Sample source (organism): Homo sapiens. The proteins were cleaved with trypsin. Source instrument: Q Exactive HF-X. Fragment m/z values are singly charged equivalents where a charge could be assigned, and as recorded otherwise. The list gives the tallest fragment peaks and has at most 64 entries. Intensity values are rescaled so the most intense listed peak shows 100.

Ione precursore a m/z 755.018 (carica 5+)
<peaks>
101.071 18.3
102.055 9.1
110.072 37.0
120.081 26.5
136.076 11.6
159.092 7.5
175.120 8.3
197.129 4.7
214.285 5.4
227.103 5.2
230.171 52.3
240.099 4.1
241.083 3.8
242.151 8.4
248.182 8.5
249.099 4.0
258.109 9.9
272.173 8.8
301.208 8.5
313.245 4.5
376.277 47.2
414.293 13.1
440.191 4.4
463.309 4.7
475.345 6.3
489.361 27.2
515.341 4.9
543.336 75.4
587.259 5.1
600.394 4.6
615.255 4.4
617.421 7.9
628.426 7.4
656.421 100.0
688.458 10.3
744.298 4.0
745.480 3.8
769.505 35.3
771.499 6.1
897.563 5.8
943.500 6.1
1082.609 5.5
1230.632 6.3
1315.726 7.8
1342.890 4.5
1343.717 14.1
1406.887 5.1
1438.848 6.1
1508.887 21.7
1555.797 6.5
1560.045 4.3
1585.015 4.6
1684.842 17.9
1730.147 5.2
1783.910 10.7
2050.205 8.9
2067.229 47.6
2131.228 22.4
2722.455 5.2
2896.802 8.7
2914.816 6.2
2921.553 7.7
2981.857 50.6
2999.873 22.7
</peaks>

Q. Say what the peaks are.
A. 101.071 -> immonium Q, 102.055 -> immonium E, 110.072 -> immonium H, 120.081 -> immonium F, 227.103 -> int(PE), 230.171 -> intact tag, 240.099 -> int(QE-H2O), 242.151 -> int(LQ), 258.109 -> int(QE), 301.208 -> b1, 376.277 -> y1, 414.293 -> b2, 489.361 -> y2, 515.341 -> a3, 543.336 -> b3, 600.394 -> y3-NH3, 617.421 -> y3, 628.426 -> a4, 656.421 -> b4, 688.458 -> y4, 769.505 -> b5, 771.499 -> y5-CH4SO, 897.563 -> b6, 1342.890 -> y8-CH4SO, 1406.887 -> y8, 1585.015 -> y10-CH4SO, 2067.229 -> y15-CH4SO, 2131.228 -> y15, 2722.455 -> b20

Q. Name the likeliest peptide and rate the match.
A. (tmt)-AIELLQEFSDQHPENAAEIK(tmt)LTM(ox)AQLK(tmt)
Estimated confidence: 0.99
Could also be: -

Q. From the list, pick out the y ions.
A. y1, y2, y3, y4, y8 and y15.

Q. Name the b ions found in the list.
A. b1, b2, b3, b4, b5, b6 and b20.

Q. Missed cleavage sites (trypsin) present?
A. The missed-cleavage count is 1, with no cut after K20.

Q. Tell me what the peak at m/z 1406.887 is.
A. m/z 1406.887 is labelled y8, which refers to the last 8 residues (KLTMAQLK), charge 1+.